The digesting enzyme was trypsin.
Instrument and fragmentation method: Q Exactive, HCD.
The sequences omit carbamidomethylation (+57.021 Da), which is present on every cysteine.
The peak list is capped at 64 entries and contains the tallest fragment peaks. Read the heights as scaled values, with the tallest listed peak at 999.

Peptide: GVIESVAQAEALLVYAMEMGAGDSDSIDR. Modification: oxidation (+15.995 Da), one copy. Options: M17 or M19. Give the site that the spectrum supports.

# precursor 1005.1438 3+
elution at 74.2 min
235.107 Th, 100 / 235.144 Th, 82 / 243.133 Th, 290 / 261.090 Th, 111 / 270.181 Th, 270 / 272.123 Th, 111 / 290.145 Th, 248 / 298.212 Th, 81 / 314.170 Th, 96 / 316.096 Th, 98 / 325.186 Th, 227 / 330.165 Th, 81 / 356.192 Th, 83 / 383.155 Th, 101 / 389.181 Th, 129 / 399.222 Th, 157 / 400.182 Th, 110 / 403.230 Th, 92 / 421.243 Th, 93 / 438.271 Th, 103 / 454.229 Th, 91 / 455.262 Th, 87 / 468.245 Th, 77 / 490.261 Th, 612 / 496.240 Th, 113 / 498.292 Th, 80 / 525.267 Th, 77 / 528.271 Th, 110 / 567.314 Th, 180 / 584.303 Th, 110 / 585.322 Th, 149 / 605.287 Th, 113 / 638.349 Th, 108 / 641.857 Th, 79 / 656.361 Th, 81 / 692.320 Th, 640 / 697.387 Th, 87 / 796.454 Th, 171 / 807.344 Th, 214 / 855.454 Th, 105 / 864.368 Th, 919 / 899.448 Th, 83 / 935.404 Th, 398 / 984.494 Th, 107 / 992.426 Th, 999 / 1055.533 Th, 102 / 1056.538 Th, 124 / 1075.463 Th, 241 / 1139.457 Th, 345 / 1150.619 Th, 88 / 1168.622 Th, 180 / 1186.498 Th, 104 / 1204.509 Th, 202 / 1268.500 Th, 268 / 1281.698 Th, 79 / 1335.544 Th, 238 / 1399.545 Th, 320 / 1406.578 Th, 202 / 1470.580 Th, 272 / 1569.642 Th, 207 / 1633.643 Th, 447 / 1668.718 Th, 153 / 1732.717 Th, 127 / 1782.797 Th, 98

Answer: M19 (GVIESVAQAEALLVYAMEM[Oxidation]GAGDSDSIDR). Localization to M19 is in line with y11 at 1139.457 and y12 at 1268.500; localization to M17 is not.

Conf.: 99%
Fragment assignments:
| m/z | ion |
|---|---|
| 235.107 | internal YA |
| 243.133 | internal IE |
| 261.090 | internal ME |
| 270.181 | b3 |
| 272.123 | internal AEA |
| 290.145 | y2 |
| 298.212 | internal ALL |
| 314.170 | internal EAL |
| 330.165 | internal IES |
| 399.222 | b4 |
| 400.182 | internal AQAE |
| 403.230 | y3 |
| 468.245 | b5-H2O |
| 490.261 | y4 |
| 567.314 | b6-H2O |
| 585.322 | b6 |
| 605.287 | y5 |
| 638.349 | b7-H2O |
| 656.361 | b7 |
| 692.320 | y6 |
| 807.344 | y7 |
| 855.454 | b9 |
| 864.368 | y8 |
| 935.404 | y9 |
| 984.494 | b10 |
| 992.426 | y10 |
| 1055.533 | b11 |
| 1056.538 | b11 13C |
| 1075.463 | y11-CH4SO |
| 1139.457 | y11 |
| 1168.622 | b12 |
| 1204.509 | y12-CH4SO |
| 1268.500 | y12 |
| 1281.698 | b13 |
| 1335.544 | y13-CH4SO |
| 1399.545 | y13 |
| 1406.578 | y14-CH4SO |
| 1470.580 | y14 |
| 1569.642 | y15-CH4SO |
| 1633.643 | y15 |
| 1668.718 | y16-CH4SO |
| 1732.717 | y16 |